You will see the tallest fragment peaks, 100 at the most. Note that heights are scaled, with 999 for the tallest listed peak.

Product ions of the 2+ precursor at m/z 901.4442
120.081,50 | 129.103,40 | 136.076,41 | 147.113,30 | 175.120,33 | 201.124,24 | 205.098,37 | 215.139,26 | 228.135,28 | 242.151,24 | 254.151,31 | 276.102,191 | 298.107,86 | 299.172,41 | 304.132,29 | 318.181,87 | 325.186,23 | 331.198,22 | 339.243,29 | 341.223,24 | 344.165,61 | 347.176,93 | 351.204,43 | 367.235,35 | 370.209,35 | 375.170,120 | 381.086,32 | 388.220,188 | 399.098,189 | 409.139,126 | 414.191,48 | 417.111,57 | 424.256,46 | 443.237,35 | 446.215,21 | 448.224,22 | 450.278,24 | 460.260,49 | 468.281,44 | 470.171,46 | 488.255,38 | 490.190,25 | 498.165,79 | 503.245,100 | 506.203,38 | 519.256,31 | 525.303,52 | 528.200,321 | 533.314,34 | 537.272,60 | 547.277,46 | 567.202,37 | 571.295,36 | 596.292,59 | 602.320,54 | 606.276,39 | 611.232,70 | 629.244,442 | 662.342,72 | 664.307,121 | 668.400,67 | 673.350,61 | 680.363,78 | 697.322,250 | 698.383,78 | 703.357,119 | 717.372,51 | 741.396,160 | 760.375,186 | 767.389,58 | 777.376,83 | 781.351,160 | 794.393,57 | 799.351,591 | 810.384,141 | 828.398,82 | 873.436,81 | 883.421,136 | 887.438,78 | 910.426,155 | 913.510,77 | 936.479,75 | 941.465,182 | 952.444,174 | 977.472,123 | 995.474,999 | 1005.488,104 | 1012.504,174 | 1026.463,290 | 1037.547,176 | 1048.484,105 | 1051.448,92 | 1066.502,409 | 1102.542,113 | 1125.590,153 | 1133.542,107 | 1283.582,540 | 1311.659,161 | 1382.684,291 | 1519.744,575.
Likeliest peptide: AGM(ox)VLTFAPVGLTTEC(triox)K
Certainty: 0.75
Other contenders: anything else (prob. 0.25)
Neutral mass: 1800.874 Da
Fragment ions: 147.113 [y1] | 298.107 [y2] | 528.200 [y4] | 629.244 [y5] | 799.351 [y7] | 995.474 [y9] | 1066.502 [y10] | 276.102 [b3] | 375.170 [b4] | 488.255 [b5] | 129.103 [y1-H2O] | 409.139 [y3-H2O] | 611.232 [y5-H2O] | 424.256 [b5-CH4SO] | 525.303 [b6-CH4SO] | 571.295 [b6-H2O] | 347.176 [a4] | 460.260 [a5] | 254.151 [internal PVG] | 304.132 [internal GM(ox)V] | 325.186 [internal APVG] | 367.235 [internal PVGL] | 468.281 [internal PVGLT] | 120.081 [immonium F]

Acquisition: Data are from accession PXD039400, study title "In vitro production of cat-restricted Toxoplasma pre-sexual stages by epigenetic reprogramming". The study covers Homo sapiens and Toxoplasma gondii RH. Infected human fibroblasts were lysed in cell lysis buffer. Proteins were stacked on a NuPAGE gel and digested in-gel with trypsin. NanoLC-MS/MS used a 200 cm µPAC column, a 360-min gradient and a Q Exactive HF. The sample: strain: RH AP2XII-1 mAID / AP2XI-2 mAID; material: infected human foreskin fibroblast cells; genotype: AP2XII-1 and AP2XI-2 conditional double knockdown (auxin-inducible degron); treatment: indole-3-acetic acid (AP2 depletion); time: 48 h; medium: DMEM with 10% fetal bovine serum. Cleaved with trypsin. Data acquired on Q Exactive HF.